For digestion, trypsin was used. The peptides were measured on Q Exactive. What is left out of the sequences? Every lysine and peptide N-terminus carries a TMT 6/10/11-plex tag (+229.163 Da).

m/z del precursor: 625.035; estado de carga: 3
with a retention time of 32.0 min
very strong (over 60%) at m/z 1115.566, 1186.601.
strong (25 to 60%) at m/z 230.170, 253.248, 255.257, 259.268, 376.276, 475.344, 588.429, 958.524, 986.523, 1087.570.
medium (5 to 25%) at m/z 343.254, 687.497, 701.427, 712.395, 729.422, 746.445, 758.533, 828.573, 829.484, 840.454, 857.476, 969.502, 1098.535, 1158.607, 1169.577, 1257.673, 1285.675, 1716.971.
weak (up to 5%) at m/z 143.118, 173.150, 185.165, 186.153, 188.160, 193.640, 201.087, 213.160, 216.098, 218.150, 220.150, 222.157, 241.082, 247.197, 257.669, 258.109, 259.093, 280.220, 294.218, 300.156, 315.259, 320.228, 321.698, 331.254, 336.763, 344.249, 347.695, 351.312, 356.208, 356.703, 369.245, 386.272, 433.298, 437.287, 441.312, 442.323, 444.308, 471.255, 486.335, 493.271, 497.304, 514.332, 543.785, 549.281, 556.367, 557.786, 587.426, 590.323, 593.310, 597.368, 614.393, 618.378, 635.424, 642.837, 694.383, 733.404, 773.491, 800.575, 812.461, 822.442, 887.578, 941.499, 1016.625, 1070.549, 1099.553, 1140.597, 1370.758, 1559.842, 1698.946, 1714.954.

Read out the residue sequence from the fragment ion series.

Precursor at m/z 625.035 and 3+, hence neutral mass 1872.083 Da.

Take water plus a proton (19.018) as the start and read the y series from the C-terminus:
y1 376.276: +357.258 = K(+229.16)
y2 475.344: +99.068 = V
y3 588.429: +113.085 = L/I
y4 687.497: +99.068 = V
y5 758.533: +71.036 = A
y6 887.578: +129.045 = E
y7 1016.625: +129.047 = E
The last y ion falls 856.47 short of MH+, which corresponds to a stretch that the mass alone does not identify

b ions read from the N-terminal end; the starting point is a proton (1.007):
b1 386.272: +385.265 = R with the terminal +229.16
b2 514.332: +128.060 = Q
b4 729.422: +215.090 = perhaps N + T, or Q + S (order unknown)
b5 857.476: +128.054 = Q
b6 986.523: +129.047 = E
b7 1115.566: +129.043 = E
b8 1186.601: +71.035 = A
b9 1285.675: +99.074 = V
Step from the last b ion to MH+ less water: 569.40 = a stretch that the mass alone does not identify

Combined: RQ[215.090 Da]QEEAVLVK. These steps give only the mass of each gap. Read L as L or I.

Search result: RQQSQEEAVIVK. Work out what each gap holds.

215.090 Da is QS, whose residues add up to 215.091.
The peptide's calculated mass is 1872.083 Da.

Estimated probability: 99%
Peak identities:
376.276	y1
475.344	y2
588.429	y3
687.497	y4
344.249	y4++
758.533	y5
887.578	y6
1016.625	y7
386.272	b1
193.640	b1++
514.332	b2
257.669	b2++
321.698	b3++
729.422	b4
857.476	b5
986.523	b6
1115.566	b7
1186.601	b8
1285.675	b9
497.304	b2-NH3
712.395	b4-NH3
356.208	b4-H2O++
356.703	b4-NH3++
840.454	b5-NH3
969.502	b6-NH3
1098.535	b7-NH3
549.281	b7-H2O++
1169.577	b8-NH3
486.335	a2
614.393	a3
701.427	a4
829.484	a5
958.524	a6
1087.570	a7
1158.607	a8
1257.673	a9
185.165	int(VI-CO)
201.087	int(EA)
213.160	int(VI)
216.098	int(QS)
241.082	int(EE-H2O)
258.109	int(QE)
259.093	int(EE)
300.156	int(EAV)
230.170	cleaved tag